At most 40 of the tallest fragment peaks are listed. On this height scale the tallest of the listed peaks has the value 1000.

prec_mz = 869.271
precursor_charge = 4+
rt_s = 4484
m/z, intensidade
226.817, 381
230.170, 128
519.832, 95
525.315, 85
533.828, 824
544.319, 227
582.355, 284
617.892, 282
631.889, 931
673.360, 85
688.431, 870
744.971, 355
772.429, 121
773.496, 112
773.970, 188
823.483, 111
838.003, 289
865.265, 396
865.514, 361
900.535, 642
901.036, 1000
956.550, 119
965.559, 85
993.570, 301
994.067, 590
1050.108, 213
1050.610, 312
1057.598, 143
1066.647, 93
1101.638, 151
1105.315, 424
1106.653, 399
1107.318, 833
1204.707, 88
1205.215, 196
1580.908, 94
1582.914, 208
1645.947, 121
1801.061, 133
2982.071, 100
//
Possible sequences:
  [TMTpro]-TK[TMTpro]NNPVLIGEPGVGK[TMTpro]TAIVEGLAQR [firm, 99%]
PTMs: a TMTpro tag on the N-terminus, a TMTpro tag on K2 and a TMTpro tag on K15
Elemental formula: C136[13C]21H268N36[15N]6O44
Intensity explained: 68%
Cleavages seen: 12 of 24
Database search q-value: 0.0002
Explained peaks: [(525.315, "b(4)-NH3(2+)"), (533.828, "b(4)(2+)"), (544.319, "y(5)"), (582.355, "b(5)(2+)"), (631.889, "b(6)(2+)"), (673.360, "y(6)"), (688.431, "b(7)(2+)"), (744.971, "b(8)(2+)"), (772.429, "y(7)"), (773.970, "y(12)(2+)"), (838.003, "b(10)(2+)"), (900.535, "y(15)(2+)"), (901.036, "y(15)(2+) M+1"), (956.550, "y(9)"), (993.570, "y(17)(2+)"), (994.067, "y(17)(2+) M+1"), (1050.108, "y(18)(2+)"), (1050.610, "y(18)(2+) M+1"), (1057.598, "y(10)"), (1066.647, "b(4)"), (1106.653, "y(19)(2+)"), (1204.707, "y(21)(2+)"), (1205.215, "y(21)(2+) M+1")]

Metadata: Proteins were cut into peptides with trypsin. MS instrument: Orbitrap Fusion Lumos.